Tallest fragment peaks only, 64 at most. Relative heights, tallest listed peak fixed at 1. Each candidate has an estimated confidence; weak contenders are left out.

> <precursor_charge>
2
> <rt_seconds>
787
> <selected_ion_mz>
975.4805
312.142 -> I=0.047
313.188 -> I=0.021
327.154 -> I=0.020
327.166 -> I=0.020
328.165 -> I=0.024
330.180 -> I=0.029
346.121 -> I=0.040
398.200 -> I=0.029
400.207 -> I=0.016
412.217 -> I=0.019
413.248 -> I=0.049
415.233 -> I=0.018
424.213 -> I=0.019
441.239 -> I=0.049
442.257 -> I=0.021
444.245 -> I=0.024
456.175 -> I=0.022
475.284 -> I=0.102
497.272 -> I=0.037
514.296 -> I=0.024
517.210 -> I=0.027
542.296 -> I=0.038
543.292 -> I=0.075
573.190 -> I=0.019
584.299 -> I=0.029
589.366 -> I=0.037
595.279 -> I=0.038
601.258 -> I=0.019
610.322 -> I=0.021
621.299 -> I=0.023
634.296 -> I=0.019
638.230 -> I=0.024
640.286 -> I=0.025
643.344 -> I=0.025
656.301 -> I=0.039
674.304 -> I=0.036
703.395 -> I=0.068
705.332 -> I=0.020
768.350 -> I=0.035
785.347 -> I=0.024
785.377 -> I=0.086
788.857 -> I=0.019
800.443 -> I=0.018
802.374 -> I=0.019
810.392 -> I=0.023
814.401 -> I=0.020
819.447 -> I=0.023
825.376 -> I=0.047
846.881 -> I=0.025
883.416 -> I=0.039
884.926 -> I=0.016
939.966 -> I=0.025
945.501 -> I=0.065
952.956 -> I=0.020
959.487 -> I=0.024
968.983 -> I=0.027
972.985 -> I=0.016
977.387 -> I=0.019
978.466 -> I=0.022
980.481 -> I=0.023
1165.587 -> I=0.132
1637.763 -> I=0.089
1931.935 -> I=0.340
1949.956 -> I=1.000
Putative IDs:
1. ALQGATNEGYQNDINTIK (0.99)
PTMs: none; Elemental formula: C82H132N24O31; Theoretical neutral mass: 1948.9490 Da; Bonds covered: 9 of 17; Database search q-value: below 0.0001; Species: Saccharomyces cerevisiae; Precursor neutral mass: 1948.946 Da
Fragment matches:
| m/z | ion |
|---|---|
| 1949.96 | prec |
| 1165.59 | y10 |
| 475.28 | y4 |
| 1637.76 | y15 |
| 785.38 | b8 |
| 703.40 | y6 |
| 945.50 | y8 |
| 413.25 | a5 |
| 441.24 | b5 |
| 825.38 | b9-NH3 |
| 883.42 | y16^2 |
| 542.30 | b6 |
| 768.35 | b8-NH3 |
| 939.97 | y17^2 |
| 514.30 | a6 |
| 810.39 | y15-H2O^2 |
| 313.19 | b3 |
| 424.21 | b5-NH3 |

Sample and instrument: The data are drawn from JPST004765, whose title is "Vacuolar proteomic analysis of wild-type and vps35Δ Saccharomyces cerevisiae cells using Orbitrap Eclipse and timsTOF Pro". Taxonomy: Saccharomyces cerevisiae. The sample: strain: BY4741; material: isolated vacuoles; genotype: wild type; time: stationary phase. The digestion used trypsin.